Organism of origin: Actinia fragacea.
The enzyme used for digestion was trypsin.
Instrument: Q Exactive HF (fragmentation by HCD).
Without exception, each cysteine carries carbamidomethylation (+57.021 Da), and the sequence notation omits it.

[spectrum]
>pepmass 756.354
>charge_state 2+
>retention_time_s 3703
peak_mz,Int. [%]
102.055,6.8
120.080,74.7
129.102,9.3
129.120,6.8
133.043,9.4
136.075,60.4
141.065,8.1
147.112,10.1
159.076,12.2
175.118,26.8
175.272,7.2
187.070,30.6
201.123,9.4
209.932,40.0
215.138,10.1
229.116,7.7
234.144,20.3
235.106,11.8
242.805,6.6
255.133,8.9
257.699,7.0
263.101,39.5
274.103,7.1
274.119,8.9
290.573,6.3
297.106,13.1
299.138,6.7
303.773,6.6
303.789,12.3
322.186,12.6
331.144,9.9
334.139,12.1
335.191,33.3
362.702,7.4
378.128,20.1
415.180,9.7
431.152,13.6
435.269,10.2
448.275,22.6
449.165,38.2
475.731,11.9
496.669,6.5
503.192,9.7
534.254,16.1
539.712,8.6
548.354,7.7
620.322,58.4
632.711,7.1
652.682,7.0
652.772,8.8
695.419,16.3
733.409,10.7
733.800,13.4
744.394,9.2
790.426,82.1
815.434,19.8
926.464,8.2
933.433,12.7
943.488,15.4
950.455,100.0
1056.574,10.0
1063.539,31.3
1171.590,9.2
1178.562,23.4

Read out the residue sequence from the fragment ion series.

Precursor m/z = 756.354, charge = 2+, neutral mass = 1510.693 Da.

Reading from the C-terminal end, the y series starts at water plus a proton (19.018):
y1 147.112: +128.094 = K
y2 234.144: +87.032 = S
y3 335.191: +101.047 = T
y4 448.275: +113.084 = L/I
y6 620.322: +172.047 = a gap that fits D + G (order open)
y7 733.409: +113.087 = L/I
y8 790.426: +57.017 = G
y9 950.455: +160.029 = C(+57.02)
y10 1063.539: +113.084 = L/I
y11 1178.562: +115.023 = D
Difference between MH+ and the last y ion: 333.14 = a gap that fits F + W (order open)

b series, reading in from the N-terminus, initial value a proton (1.007):
b(n) 187.070: +186.063 = a gap that fits W, or A + D, or E + G (order open)
b(n) 334.139: +147.069 = F
b(n) 449.165: +115.026 = D

Result: <gap 186.063>FDLCGL<gap 172.047>LTSK, incomplete where a mass is shown. Each L may be isoleucine.

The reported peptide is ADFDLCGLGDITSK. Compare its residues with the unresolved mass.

186.063: AD, 186.064 by calculation
172.047: GD, 172.048 by calculation
Its calculated mass is 1510.697 Da, and the precursor gives 1510.693.

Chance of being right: 0.99
Ions assigned: {"F immonium": 120.080, "y1-18": 129.102, "C(cam) immonium": 133.043, "y1": 147.112, "a2": 159.076, "b2": 187.070, "int. DL-28": 201.123, "int. IT": 215.138, "int. DL": 229.116, "y2": 234.144, "int. DF-28": 235.106, "int. DF": 263.101, "int. LC": 274.119, "int. LCG": 331.144, "b3": 334.139, "y3": 335.191, "int. DFD": 378.128, "b4-18": 431.152, "y4": 448.275, "b4": 449.165, "y9(2+)": 475.731, "y6": 620.322, "y7": 733.409, "y8": 790.426, "y9-17": 933.433, "y9": 950.455, "y10": 1063.539, "y11": 1178.562}